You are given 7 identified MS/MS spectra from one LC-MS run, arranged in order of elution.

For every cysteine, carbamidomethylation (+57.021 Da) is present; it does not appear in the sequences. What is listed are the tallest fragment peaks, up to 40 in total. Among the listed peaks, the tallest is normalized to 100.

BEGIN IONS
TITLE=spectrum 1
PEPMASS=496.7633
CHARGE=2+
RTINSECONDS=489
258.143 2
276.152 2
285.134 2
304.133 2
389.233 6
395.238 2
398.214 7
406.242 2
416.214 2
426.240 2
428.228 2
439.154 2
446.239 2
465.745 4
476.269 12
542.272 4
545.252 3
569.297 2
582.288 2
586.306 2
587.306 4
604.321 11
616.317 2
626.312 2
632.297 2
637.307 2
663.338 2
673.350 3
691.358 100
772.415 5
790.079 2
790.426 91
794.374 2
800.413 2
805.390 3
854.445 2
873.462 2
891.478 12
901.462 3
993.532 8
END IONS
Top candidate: TTVSQSLEK
Confidence: 99%
Mass error: -6.6 ppm
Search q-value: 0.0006
Peaks accounted for:
- 258.143: y2-H2O
- 276.152: y2
- 389.233: y3
- 416.214: internal-TVSQ
- 446.239: y8++
- 476.269: y4
- 586.306: y5-H2O
- 587.306: y5-NH3
- 604.321: y5
- 673.350: y6-H2O
- 691.358: y6
- 772.415: y7-H2O
- 790.426: y7
- 873.462: y8-H2O
- 891.478: y8

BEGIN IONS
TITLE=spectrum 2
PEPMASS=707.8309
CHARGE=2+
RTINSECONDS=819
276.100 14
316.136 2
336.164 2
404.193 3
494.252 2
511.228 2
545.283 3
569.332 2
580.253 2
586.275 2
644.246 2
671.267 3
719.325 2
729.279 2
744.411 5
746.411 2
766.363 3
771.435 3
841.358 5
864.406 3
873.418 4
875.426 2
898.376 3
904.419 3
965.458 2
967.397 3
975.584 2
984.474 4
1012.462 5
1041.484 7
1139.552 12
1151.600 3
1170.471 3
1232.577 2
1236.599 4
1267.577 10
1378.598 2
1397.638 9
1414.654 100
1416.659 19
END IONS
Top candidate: FPEHCGIGIKPC
Confidence: 99%
Mass error: -4.3 ppm
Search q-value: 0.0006
Peaks accounted for:
- 276.100: y2
- 404.193: y3
- 511.228: b4
- 671.267: b5
- 744.411: y7
- 841.358: b7
- 898.376: b8
- 904.419: y8
- 1041.484: y9
- 1139.552: b10
- 1236.599: b11
- 1267.577: y11
- 1414.654: parent

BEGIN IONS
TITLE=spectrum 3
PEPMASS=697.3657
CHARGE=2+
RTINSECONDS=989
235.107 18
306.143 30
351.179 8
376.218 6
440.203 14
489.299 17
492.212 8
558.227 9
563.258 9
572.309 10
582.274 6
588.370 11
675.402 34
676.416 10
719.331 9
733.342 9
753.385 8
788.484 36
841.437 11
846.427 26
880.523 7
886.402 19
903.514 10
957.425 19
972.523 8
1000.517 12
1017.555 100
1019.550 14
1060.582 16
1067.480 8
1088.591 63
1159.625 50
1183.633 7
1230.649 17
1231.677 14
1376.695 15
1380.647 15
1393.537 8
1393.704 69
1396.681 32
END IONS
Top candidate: YAAANN(deam)LSVIGATK
Confidence: 85%
Alternatives: YAAAN(deam)NLSVIGATK (15%)
The peaks do not settle the modification site.
Mass error: -5.8 ppm
Peaks accounted for for the leading candidate:
- 235.107: b2
- 306.143: b3
- 376.218: y4
- 489.299: y5
- 588.370: y6
- 675.402: y7
- 719.331: b7
- 788.484: y8
- 903.514: y9
- 1017.555: y10
- 1088.591: y11
- 1159.625: y12

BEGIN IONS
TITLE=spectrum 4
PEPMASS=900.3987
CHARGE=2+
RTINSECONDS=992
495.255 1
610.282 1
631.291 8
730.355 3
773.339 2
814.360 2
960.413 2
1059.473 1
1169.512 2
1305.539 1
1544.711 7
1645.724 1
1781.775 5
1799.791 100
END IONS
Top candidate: PGTPAADMVDDVPEEEK
Confidence: 90%
Mass error: -5.7 ppm
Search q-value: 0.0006
Peaks accounted for:
- 495.255: b6
- 610.282: b7
- 631.291: y5
- 730.355: y6
- 814.360: y15-H2O++
- 960.413: y8
- 1059.473: y9
- 1169.512: b12
- 1305.539: y11
- 1645.724: y15
- 1799.791: parent

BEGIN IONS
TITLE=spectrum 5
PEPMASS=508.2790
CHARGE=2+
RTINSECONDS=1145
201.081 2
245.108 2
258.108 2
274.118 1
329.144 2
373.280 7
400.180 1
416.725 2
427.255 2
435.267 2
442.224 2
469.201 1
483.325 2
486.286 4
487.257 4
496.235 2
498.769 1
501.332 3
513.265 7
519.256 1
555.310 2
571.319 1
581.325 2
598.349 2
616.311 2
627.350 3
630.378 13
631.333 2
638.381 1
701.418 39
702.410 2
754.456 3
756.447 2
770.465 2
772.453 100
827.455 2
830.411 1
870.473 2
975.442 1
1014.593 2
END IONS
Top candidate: GWAAEQLLK
Confidence: 99%
Mass error: -6.3 ppm
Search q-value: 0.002
Peaks accounted for:
- 258.108: internal-EQ
- 329.144: internal-AEQ
- 373.280: y3
- 400.180: internal-AAEQ
- 483.325: y4-H2O
- 501.332: y4
- 630.378: y5
- 701.418: y6
- 772.453: y7

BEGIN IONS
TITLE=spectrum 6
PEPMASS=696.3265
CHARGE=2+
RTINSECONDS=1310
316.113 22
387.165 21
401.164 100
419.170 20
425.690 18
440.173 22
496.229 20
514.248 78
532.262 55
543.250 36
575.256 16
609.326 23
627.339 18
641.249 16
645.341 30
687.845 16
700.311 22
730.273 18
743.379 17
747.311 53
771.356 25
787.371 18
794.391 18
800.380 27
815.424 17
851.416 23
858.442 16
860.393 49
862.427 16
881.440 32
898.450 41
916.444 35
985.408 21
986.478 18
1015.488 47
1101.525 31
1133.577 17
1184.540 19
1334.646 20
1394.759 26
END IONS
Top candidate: DTTTIIDGVGEEAA
Confidence: 90%
Mass error: -5.7 ppm
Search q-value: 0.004
Peaks accounted for:
- 316.113: internal-GEE
- 401.164: b4-H2O
- 419.170: b4
- 514.248: b5-H2O
- 532.262: b5
- 575.256: y6
- 627.339: b6-H2O
- 645.341: b6
- 747.311: y8
- 860.393: y9
- 898.450: b9-H2O
- 916.444: b9

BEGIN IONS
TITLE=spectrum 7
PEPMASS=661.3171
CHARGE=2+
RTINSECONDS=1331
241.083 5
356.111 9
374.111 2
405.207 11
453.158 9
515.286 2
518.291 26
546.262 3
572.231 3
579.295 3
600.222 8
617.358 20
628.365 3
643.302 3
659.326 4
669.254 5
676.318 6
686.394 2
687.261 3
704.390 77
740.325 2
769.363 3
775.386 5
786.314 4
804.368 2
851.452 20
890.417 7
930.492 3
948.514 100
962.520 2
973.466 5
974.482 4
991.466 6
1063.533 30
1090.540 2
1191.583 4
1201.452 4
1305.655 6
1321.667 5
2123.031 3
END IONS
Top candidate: EEDPFSVLTER
Confidence: 99%
Mass error: -0.1 ppm
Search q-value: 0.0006
Peaks accounted for:
- 241.083: b2-H2O
- 356.111: b3-H2O
- 405.207: y3
- 453.158: b4-H2O
- 518.291: y4
- 600.222: b5-H2O
- 617.358: y5
- 687.261: b6-H2O
- 704.390: y6
- 851.452: y7
- 930.492: y8-H2O
- 948.514: y8
- 1063.533: y9

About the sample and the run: Digestion was done with trypsin. Data were collected on timsTOF Pro.